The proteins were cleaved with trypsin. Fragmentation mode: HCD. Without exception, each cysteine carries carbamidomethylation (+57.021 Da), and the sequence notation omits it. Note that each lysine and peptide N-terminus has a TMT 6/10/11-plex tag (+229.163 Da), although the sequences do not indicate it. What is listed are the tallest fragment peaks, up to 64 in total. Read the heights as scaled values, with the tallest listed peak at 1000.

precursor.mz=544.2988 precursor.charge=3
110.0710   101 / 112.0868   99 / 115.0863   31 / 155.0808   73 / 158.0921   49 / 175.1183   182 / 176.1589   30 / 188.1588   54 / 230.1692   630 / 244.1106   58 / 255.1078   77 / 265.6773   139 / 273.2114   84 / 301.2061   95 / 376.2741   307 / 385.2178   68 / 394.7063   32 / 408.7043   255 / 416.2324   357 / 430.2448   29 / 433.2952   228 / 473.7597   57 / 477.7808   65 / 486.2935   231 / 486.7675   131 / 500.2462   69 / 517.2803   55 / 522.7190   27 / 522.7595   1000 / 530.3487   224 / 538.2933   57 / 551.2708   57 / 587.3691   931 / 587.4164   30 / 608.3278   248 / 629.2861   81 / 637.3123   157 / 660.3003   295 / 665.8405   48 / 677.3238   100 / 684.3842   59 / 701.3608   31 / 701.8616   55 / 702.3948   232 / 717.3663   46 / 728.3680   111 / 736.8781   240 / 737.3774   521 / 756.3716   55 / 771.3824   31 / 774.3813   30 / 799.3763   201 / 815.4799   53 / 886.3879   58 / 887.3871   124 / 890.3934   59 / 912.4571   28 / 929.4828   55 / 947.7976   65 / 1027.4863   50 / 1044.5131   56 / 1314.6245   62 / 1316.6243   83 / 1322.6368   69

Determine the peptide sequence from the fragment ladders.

The precursor ion (m/z 544.2988, charge 3+) has a neutral mass of 1629.875 Da.

y ladder as read from the C-terminus, with water plus a proton (19.018) as the base:
y1 376.2741: +357.2563 = K(+229.16)
y2 433.2952: +57.0211 = G
y3 530.3487: +97.0535 = P
y4 587.3691: +57.0204 = G
y5 702.3948: +115.0257 = D
y6 815.4799: +113.0851 = L/I
From the last y ion up to MH+: 815.40 = a gap that this step does not resolve

b ions, from the N-terminus, starting at a proton (1.007):
b1 301.2061: +300.1988 = A with the terminal +229.16
b2 416.2324: +115.0263 = D
b4 660.3003: +244.0679 = a gap that may be D + E (this step gives no order)
b6 929.4828: +269.1825 = a gap that may be L/I + R (this step gives no order)
b7 1044.5131: +115.0303 = D

The complement of y 815.4799 lies 156.11 from b 660.3003: R

The steps fix AD{244.0679}RLDGPGK, where a mass stands for residues that they leave open. Read L as L or I.

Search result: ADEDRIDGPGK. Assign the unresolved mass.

- ED: calculated 244.070, observed 244.0679
The peptide's calculated mass is 1629.873 Da.

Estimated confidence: firm
Marked peaks: b7²⁺ (522.76) | y4 (587.37) | cleaved tag (230.17) | b2 (416.23) | y1 (376.27) | b4 (660.30) | b5²⁺ (408.70) | y9²⁺ (608.33) | y5 (702.39) | y7²⁺ (486.29) | y2 (433.30) | y3 (530.35) | b5-NH3 (799.38) | y3²⁺ (265.68) | immonium R-NH3 (112.09) | b1 (301.21) | a1 (273.21) | int(GP) (155.08) | int(DRID) (500.25) | int(DRI) (385.22) | y7-NH3²⁺ (477.78) | y5-H2O (684.38) | precursor-H2O³⁺ (538.29) | b8²⁺ (551.27) | b7 (1044.51) | b6 (929.48) | a3 (517.28) | y6 (815.48) | b7-NH3 (1027.49) | y10²⁺ (665.84) | b6-NH3 (912.46)